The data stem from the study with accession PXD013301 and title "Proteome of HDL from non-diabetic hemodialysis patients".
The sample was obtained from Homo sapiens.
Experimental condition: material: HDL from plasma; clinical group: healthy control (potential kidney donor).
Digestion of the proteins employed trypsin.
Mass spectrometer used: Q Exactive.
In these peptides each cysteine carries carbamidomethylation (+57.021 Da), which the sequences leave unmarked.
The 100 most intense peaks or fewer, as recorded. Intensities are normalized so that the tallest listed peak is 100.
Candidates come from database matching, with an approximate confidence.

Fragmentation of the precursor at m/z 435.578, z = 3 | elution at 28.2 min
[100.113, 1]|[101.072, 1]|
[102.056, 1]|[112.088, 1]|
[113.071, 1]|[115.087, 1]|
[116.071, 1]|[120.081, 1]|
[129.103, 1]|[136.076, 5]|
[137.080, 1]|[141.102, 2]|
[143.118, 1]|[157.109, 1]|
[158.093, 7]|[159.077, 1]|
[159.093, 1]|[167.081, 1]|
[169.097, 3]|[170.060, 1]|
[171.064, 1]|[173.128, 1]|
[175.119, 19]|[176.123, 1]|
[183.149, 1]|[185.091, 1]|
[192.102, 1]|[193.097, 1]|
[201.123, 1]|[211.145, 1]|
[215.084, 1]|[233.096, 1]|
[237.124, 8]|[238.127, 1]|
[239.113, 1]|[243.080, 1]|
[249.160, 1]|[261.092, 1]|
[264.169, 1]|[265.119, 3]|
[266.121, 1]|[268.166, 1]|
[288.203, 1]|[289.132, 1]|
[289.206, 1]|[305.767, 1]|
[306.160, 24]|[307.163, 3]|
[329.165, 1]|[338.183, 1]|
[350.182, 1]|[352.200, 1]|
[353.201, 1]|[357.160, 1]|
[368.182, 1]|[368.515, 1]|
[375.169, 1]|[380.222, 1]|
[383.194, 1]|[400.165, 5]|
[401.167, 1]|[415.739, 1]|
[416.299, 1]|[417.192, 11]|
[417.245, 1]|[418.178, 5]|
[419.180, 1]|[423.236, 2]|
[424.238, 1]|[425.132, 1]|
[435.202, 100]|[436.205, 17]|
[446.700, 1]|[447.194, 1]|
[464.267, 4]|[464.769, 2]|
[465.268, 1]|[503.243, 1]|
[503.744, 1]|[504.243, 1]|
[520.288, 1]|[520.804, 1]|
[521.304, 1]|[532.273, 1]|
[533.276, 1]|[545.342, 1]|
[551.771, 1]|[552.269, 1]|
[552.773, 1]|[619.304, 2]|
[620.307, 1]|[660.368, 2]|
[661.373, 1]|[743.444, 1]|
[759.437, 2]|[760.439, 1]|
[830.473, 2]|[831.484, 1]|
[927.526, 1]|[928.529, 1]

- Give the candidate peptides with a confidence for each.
  TYLPAVDEKLR, probability 99%

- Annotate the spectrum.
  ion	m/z
y1	175.119
y2	288.203
y3	416.299
y4	545.342
y5	660.368
y6	759.437
y6++	380.222
y7	830.473
y7++	415.739
y8	927.526
y8++	464.267
y9++	520.804
b2	265.119
y1-H2O	157.109
y1-NH3	158.093
y4-H2O++	264.169
a2	237.124
internal PAV	268.166
internal PAVD	383.194
E immonium	102.056
R-NH3 immonium	112.088
Y immonium	136.076
Y immonium M+1	137.080
y1 M+1	176.123
a2 M+1	238.127
b2 M+1	266.121
y2 M+1	289.206
y8++ M+1	464.769
y8++ M+2	465.268
y9++ M+1	521.304
y5 M+1	661.373
y6 M+1	760.439
y7 M+1	831.484
y8 M+1	928.529
Another precursor seems to contribute: THLAPYSDELR (3+, m/z 434.55): b2 239.113, b3 352.200, y3 417.245, b4 423.236, b5 520.288, y4 532.273, y5 619.304